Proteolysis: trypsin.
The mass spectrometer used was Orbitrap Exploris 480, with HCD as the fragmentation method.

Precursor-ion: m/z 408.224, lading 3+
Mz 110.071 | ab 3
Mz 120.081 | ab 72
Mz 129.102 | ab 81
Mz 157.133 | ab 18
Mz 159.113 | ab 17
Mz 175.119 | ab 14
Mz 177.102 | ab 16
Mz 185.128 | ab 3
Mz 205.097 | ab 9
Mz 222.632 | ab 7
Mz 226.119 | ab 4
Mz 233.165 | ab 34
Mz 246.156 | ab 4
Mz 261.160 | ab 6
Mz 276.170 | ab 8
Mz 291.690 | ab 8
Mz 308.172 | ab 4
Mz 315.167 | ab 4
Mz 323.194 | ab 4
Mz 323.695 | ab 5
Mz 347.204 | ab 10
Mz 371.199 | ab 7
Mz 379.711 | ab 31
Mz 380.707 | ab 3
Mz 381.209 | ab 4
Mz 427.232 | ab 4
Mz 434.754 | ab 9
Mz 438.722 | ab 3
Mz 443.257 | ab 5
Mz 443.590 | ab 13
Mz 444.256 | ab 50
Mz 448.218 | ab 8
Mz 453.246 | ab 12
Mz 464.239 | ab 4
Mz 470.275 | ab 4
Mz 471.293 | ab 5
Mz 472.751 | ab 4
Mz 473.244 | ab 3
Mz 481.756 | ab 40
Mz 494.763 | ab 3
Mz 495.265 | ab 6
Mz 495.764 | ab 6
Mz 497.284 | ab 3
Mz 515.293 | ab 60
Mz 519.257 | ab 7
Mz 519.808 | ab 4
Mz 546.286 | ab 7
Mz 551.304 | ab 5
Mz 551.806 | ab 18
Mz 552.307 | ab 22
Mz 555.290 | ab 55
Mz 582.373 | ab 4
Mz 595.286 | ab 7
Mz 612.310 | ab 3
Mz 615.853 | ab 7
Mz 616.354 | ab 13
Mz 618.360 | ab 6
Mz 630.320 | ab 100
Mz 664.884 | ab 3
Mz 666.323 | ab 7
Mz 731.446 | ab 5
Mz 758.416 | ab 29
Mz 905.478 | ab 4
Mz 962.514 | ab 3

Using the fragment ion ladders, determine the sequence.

A precursor at m/z 408.224 with charge 3+ means a neutral mass of 1221.650 Da.

y series, read from the C-terminus, starting from water plus a proton (19.018):
y1 175.119: +156.101 = R
y2 246.156: +71.037 = A
y3 347.204: +101.048 = T
y4 444.256: +97.052 = P
y5 515.293: +71.037 = A
y6 630.320: +115.027 = D
y7 758.416: +128.096 = K
y8 905.478: +147.062 = F
y9 962.514: +57.036 = G
MH+ - last y ion: 260.14 = a gap (could be F + L/I, in either order)

What the steps support is [gap 260.14]GFKDAPTAR; they leave the rest open.

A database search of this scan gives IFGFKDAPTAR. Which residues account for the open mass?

Gap 260.14 -> IF (260.152)
Whole peptide: calculated 1221.651 Da, measured 1221.650.

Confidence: secure, 99%
Explained peaks: [(175.119, "y1"), (246.156, "y2"), (347.204, "y3"), (444.256, "y4"), (222.632, "y4^2+"), (515.293, "y5"), (630.320, "y6"), (758.416, "y7"), (379.711, "y7^2+"), (905.478, "y8"), (453.246, "y8^2+"), (962.514, "y9"), (481.756, "y9^2+"), (555.290, "y10^2+"), (261.160, "b2"), (427.232, "y4-NH3"), (497.284, "y5-H2O"), (612.310, "y6-H2O"), (371.199, "y7-NH3^2+"), (472.751, "y9-H2O^2+"), (473.244, "y9-NH3^2+"), (546.286, "y10-H2O^2+"), (233.165, "a2"), (177.102, "int(FG-CO)"), (205.097, "int(FG)"), (276.170, "int(FK)"), (315.167, "int(KDA)"), (448.218, "int(GFKD)"), (120.081, "F immonium")]